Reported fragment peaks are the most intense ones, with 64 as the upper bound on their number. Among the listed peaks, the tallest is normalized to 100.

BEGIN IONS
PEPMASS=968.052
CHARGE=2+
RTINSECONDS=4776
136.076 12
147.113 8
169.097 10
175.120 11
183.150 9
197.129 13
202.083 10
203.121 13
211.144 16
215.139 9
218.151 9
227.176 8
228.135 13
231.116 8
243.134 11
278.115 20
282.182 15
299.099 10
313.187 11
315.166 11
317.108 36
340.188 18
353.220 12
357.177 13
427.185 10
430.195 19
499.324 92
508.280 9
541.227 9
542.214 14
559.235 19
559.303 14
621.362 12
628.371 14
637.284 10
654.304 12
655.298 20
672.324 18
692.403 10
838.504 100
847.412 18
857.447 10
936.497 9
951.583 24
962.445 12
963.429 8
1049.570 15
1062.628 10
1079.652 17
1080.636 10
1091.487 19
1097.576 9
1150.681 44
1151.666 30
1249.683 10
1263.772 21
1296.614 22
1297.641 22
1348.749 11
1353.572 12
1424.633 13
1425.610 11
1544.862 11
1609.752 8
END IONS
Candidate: DSNLELLAQLPLEPALAK - 0.90
Calculated monoisotopic mass: 1934.0724 Da
Explained intensity: 65%
Bond coverage: 12 of 17
Precursor neutral mass: 1934.089 Da
Annotated peaks:
mz,ion
147.113,y1
218.151,y2
499.324,y5
628.371,y6
838.504,y8
951.583,y9
1079.652,y10
1150.681,y11
1263.772,y12
317.108,b3
430.195,b4
559.235,b5
672.324,b6
1097.576,b10
1062.628,y10-NH3
299.099,b3-H2O
541.227,b5-H2O
542.214,b5-NH3
654.304,b6-H2O
655.298,b6-NH3
169.097,int(PA)
183.150,int(LP-CO)
202.083,int(SN)
211.144,int(LP)
215.139,int(LE-CO)
227.176,int(LL)
228.135,int(NL)
243.134,int(LE)
282.182,int(PAL)
313.187,int(LAQ)
315.166,int(SNL)
340.188,int(PLE)
353.220,int(PALA)
357.177,int(NLE)
508.280,int(PLEPA)
621.362,int(PLEPAL)

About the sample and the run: The proteins were cleaved with trypsin. Fragmentation was carried out by HCD.